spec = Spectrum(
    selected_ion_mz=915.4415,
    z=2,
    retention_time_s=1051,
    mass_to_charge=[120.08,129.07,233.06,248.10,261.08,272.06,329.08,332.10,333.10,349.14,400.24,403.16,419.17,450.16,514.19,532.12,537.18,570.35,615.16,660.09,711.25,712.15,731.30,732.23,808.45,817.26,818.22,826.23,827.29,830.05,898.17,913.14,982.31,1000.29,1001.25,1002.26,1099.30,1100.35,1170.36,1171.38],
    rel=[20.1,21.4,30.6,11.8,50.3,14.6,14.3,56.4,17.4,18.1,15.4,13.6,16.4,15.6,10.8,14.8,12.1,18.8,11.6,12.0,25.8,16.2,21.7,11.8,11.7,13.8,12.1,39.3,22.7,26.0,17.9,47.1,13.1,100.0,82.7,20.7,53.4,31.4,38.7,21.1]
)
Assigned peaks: y2 +TK at 248.10, y3 +T at 349.14, y4 +T at 450.16, y5 +S at 537.18, y7 +SS at 711.25, y8 +N(+0.98) at 826.23, y9 +S at 913.14, y10 +S at 1000.29, y11 +V at 1099.30, y12 +A at 1170.36, b2 +LF at 261.08, b3 +A at 332.10, b4 +A at 403.16, b5 +E at 532.12, b6 +Q at 660.09, b7 +A at 731.30, y1-H2O at 129.07, y10-H2O at 982.31, b5-H2O at 514.19, a2 at 233.06, Imm-F at 120.08, b7 isotope at 732.23, y8 isotope at 827.29, y11 isotope at 1100.35, y12 isotope at 1171.38
Putative peptide: LFAAEQAVSSN(+0.98)SSSTTTK
Posterior probability: 95%
Runners-up: none in contention
Modifications: deamidation on N11 | Molecular formula: C76H124N20O32 | Precursor mass error: -0.3 ppm | Share of listed intensity explained: 70% | Cleavages seen: 14 of 17 | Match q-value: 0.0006 | Protein match: SD08724p (cindr, Q7YU85) | Position in protein: 708-725 | Organism: Drosophila melanogaster | Precursor neutral mass: 1828.868 Da

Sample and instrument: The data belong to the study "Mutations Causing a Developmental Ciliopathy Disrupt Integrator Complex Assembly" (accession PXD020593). Species in the dataset: Drosophila melanogaster and Homo sapiens. The sample: strain: S2. Protease used: trypsin. Acquisition instrument: Orbitrap Fusion. Low-resolution MS/MS; allow 0.5 m/z on fragment masses.